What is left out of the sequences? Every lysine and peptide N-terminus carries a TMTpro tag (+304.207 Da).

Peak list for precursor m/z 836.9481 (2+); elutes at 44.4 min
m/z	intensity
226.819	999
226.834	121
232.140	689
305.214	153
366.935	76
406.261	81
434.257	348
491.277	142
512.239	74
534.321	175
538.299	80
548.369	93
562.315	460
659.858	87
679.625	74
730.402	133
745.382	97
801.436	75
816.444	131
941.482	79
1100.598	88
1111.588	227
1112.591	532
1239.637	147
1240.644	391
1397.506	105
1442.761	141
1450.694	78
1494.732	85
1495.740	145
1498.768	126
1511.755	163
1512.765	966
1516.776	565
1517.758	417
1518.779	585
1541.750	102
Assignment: EGAPAAGQIQVDGR
Confidence in the match: near certain
Runners-up: nothing close
Modified residues: only the fixed ones; Precursor error: -2.9 ppm; Explained intensity: 31%; Backbone bonds with an ion: 7 of 13; Observed mass: 1671.882 Da
Matched peaks: y2 (232.140) | y11 (1111.588) | y13 (1239.637) | b1 (434.257) | b2 (491.277) | b3 (562.315) | b5 (730.402) | b6 (801.436) | b13 (1498.768) | a1 (406.261) | a3 (534.321) | int PAAGQI (538.299) | cleaved tag (305.214)

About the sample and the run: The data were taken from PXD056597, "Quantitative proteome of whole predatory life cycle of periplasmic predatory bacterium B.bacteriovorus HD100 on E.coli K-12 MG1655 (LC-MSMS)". The sample was prepared from Bdellovibrio bacteriovorus HD100. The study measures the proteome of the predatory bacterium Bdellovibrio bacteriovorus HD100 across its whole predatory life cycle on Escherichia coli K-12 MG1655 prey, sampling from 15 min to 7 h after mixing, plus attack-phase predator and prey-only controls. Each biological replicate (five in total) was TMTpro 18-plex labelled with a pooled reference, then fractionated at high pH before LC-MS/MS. The sample: strain: HD100 and K-12 MG1655; material: cell pellet; genotype: wild type; medium: Ca/HEPES buffer. Enzyme used for proteolysis: trypsin. Analysis was carried out on Orbitrap Fusion Lumos.